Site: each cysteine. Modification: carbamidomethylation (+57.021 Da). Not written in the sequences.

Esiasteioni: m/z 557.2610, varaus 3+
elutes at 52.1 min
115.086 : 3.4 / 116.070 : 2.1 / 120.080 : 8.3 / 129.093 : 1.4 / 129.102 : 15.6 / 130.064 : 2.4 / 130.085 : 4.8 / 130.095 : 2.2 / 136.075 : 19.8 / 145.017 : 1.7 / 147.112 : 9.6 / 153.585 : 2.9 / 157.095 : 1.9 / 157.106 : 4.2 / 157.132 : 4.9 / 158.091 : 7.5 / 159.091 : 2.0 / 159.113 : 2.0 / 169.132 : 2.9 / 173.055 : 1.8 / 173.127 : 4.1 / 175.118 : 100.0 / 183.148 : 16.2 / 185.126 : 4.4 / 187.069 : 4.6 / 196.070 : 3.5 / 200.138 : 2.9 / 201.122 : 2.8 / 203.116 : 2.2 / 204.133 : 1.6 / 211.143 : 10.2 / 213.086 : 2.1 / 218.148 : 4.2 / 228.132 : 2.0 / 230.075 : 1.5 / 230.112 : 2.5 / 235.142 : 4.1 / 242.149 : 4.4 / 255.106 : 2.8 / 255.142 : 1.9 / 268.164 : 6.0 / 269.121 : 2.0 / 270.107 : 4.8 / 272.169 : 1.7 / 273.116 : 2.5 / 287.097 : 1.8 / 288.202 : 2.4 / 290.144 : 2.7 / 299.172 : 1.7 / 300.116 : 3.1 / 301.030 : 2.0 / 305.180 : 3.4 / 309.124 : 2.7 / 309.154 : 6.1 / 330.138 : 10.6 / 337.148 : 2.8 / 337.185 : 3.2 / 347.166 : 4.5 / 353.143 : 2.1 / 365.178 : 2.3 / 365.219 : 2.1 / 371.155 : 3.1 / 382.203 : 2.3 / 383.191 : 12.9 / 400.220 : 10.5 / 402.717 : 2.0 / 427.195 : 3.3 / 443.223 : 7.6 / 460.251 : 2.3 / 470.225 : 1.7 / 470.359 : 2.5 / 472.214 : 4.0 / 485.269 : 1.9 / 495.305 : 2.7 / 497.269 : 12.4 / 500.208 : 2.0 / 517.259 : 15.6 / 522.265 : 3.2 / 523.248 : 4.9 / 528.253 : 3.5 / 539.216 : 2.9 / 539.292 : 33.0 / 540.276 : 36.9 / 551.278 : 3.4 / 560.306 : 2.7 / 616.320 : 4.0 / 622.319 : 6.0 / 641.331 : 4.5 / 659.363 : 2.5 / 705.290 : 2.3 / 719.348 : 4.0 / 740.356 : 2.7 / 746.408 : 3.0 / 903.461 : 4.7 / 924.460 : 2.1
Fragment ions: imm(F) (120.080), y1-H2O (129.102), y1-NH3 (130.085), y1 (147.112), a2 (157.132), b2 (185.126), y2-H2O (200.138), y2-NH3 (201.122), y2 (218.148), b3 (242.149), y3 (365.219), y5 (551.278), y6 (622.319)
Suggested sequence: LAGMTGTADTEAGEFAK [fairly high]
PTMs: none; Calculated mass: 1668.7665 Da; Matched intensity: 13%; Bonds covered: 7 of 16; Source protein: Protein translocase subunit SecA (secA, A0A0K2G7Q5); Location: 388-404; Taxon: Nitrospira moscoviensis; Precursor neutral mass: 1668.761 Da; Stretches of unproven order: L1-A2, M4-E11, G13-E14

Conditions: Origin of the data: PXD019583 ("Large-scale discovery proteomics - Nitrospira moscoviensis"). Organism(s): Nitrospira moscoviensis. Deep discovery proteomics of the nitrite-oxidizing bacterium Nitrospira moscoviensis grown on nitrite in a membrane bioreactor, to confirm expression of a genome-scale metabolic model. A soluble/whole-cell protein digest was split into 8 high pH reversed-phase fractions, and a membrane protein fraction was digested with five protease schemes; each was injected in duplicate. Experimental condition: run type: fraction series; strain: M-1; genome: NZ_CP011801.1; material: cells; medium: NOB mineral salts medium with nitrite; setting: membrane bioreactor, steady state; extract: soluble protein fraction, high pH reversed-phase fractionated; fraction: high pH fraction 3. Protein cleavage by trypsin. Source instrument: Q Exactive.